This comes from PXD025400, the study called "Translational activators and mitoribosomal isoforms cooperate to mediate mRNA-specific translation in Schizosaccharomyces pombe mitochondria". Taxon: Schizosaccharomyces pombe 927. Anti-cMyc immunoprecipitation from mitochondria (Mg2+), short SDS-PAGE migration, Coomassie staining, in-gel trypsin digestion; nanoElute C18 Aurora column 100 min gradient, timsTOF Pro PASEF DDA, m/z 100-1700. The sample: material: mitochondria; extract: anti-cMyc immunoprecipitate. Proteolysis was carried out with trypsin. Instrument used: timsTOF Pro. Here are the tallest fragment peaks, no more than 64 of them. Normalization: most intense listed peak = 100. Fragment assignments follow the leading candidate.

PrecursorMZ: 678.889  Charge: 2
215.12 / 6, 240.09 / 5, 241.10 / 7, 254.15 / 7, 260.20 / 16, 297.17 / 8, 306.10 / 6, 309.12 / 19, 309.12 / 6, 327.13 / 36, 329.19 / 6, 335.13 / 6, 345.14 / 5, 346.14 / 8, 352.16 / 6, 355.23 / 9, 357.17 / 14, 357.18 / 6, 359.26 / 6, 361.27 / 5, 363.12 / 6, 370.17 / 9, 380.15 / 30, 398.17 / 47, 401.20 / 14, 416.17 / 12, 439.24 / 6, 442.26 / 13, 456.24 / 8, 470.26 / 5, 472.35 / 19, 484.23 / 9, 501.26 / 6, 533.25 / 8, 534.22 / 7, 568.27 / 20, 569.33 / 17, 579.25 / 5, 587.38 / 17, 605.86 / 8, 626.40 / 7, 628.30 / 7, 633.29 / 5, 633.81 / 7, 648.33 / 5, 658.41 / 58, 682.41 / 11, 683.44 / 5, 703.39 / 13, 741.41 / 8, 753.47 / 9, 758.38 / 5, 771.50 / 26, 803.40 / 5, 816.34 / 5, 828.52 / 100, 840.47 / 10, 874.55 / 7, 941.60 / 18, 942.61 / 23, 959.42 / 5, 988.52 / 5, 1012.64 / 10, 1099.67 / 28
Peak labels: 260.20 y2 | 359.26 y3 | 472.35 y4 | 587.38 y5 | 658.41 y6 | 771.50 y7 | 828.52 y8 | 941.60 y9 | 1012.64 y10 | 1099.67 y11 | 345.14 b3 | 416.17 b4 | 605.86 y12-NH3 2+ | 240.09 b2-H2O | 327.13 b3-H2O | 398.17 b4-H2O | 568.27 b6-H2O | 355.23 ALGI internal
Leading candidate: EQSALGIADIVLK (0.99)
PTMs: none
Matched intensity: 53%
Bond coverage: 10 of 12
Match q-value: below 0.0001
Observed mass: 1355.763 Da